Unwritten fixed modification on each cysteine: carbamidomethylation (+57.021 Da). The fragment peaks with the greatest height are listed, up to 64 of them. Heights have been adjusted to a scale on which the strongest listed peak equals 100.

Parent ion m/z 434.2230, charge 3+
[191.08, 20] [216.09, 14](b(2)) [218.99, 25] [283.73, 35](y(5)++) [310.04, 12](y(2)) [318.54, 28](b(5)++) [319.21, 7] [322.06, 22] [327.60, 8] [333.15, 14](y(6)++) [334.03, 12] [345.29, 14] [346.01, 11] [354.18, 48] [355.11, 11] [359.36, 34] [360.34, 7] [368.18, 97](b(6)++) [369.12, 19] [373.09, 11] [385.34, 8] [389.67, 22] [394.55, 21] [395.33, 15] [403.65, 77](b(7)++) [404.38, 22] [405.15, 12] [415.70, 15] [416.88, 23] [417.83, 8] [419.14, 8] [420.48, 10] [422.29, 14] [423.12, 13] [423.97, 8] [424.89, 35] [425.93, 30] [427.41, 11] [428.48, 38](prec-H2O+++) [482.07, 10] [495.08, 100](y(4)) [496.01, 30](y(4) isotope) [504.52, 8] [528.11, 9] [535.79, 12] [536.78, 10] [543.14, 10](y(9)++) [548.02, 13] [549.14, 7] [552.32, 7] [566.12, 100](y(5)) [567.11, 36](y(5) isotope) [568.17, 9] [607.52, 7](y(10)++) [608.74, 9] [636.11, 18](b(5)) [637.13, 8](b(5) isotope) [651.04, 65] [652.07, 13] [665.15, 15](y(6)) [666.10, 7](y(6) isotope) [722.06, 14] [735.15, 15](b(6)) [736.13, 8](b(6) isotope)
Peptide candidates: {"SKYEQVAGQYK": 0.99}
Mods: none
Formula: C58H89N15O19
Monoisotopic mass: 1299.6459 Da
Mass error: +1.0 ppm

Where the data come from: The protein sample was treated with trypsin for digestion. Dissociation method: CID. Fragments were measured at unit resolution, so match them within 0.5 m/z.